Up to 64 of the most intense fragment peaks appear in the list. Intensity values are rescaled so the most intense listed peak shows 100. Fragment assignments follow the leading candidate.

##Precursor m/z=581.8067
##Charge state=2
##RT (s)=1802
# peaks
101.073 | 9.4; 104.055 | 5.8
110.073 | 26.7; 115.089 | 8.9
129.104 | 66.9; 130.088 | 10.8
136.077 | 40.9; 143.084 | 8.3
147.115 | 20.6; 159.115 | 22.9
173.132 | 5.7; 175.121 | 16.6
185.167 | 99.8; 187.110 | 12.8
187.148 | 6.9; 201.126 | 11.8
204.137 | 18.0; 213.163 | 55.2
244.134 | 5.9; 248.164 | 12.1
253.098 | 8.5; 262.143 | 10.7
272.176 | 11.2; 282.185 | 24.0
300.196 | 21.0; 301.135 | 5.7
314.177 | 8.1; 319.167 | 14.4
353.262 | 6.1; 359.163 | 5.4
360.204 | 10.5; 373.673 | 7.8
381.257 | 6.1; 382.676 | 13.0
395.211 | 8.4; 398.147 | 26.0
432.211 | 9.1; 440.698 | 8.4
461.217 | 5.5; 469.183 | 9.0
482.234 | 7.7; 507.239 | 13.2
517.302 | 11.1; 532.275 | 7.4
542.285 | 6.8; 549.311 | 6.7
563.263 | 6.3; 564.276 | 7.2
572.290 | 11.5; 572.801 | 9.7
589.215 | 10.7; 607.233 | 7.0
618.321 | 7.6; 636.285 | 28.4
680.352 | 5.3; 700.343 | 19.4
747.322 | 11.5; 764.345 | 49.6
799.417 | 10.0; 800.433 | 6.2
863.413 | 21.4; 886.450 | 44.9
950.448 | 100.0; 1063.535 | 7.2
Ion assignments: 175.121 (y1 +R), 360.204 (y3 +GQ), 507.239 (y4 +M[+15.9949]), 636.285 (y5 +E), 764.345 (y6 +Q), 382.676 (y6^2), 863.413 (y7 +V), 432.211 (y7^2), 950.448 (y8 +S), 1063.535 (y9 +L), 532.275 (y9^2), 213.163 (b2 +VL), 300.196 (b3 +S), 572.290 (y5-CH4SO), 700.343 (y6-CH4SO), 747.322 (y6-NH3), 373.673 (y6-H2O^2), 799.417 (y7-CH4SO), 886.450 (y8-CH4SO), 282.185 (b3-H2O), 381.257 (b4-H2O), 185.167 (a2), 572.801 (p-H2O^2), 159.115 (int SV-CO), 173.132 (int LS-CO), 187.110 (int SV), 201.126 (int LS), 101.073 (imm Q), 104.055 (imm M)
Likeliest peptide: VLSVQEM[+15.9949]GQR
Est. probability: 0.99
Close rivals: n/a
Elemental formula: C47H83N15O17S | Error: +15.2 ppm | Explained intensity: 60% | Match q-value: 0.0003 | Order taken from the database: G8-Q9

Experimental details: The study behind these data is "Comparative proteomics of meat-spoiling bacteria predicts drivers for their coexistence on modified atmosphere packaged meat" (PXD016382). Recorded for this sample: material: bacterial cells; medium: meat simulation medium; time: exponential growth phase. Proteolysis was carried out with trypsin. Fragmentation by HCD; spectra measured on Q Exactive HF-X.